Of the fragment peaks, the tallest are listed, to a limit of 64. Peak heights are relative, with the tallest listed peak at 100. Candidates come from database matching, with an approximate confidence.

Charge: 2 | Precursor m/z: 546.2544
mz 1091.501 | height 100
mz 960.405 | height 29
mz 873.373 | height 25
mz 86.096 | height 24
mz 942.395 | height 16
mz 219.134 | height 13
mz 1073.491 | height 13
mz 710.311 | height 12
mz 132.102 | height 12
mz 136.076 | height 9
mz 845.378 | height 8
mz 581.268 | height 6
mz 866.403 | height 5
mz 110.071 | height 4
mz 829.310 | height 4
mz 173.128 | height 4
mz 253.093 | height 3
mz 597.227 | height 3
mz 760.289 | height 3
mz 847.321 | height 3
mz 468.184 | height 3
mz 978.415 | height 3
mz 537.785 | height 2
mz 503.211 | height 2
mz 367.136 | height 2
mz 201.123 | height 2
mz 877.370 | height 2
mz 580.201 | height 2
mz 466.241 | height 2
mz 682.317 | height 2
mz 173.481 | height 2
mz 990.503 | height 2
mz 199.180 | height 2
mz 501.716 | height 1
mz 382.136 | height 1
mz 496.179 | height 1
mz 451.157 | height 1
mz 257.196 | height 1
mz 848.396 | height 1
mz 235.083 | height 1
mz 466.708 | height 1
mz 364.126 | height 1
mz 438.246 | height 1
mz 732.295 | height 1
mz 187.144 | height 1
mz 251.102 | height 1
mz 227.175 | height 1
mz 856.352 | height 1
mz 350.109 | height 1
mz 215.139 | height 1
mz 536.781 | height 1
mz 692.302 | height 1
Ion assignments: y1 = 132.102; y2 = 219.134; y7 = 877.370; y8 = 978.415; b2 = 215.139; b4 = 466.241; b5 = 581.268; b6 = 710.311; b7 = 873.373; b8 = 960.405; y2-18 = 201.123; b6-18 = 692.302; b7-17 = 856.352; b8-18 = 942.395; a2 = 187.144; a4 = 438.246; a6 = 682.317; a7 = 845.378; parent = 1091.501; internal YS = 251.102; internal HD = 253.093; internal HDE-18 = 364.126; internal NHD = 367.136; internal HDE = 382.136; internal TNHD = 468.184; internal NHDE = 496.179; imm. L/I = 86.096; imm. H = 110.071; imm. Y = 136.076
Candidate sequences: {"ITNHDEYSL": "99%"}
Modified residues: none
Explained intensity: 84%
Cleavages seen: 7 of 8
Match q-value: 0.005
Residues the ladder does not order: N3-H4

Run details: The sample originates from Homo sapiens. Recorded for this sample: run type: fraction series; strain: SK-N-MC expressing HLA-A*02:01; material: cells; health: Ewing sarcoma; treatment: untreated; extract: HLA class I peptides (bb7.2 immunoprecipitation); fraction: 5. These are peptides measured without any protease digest. The mass spectrometer used for acquisition was Orbitrap Fusion.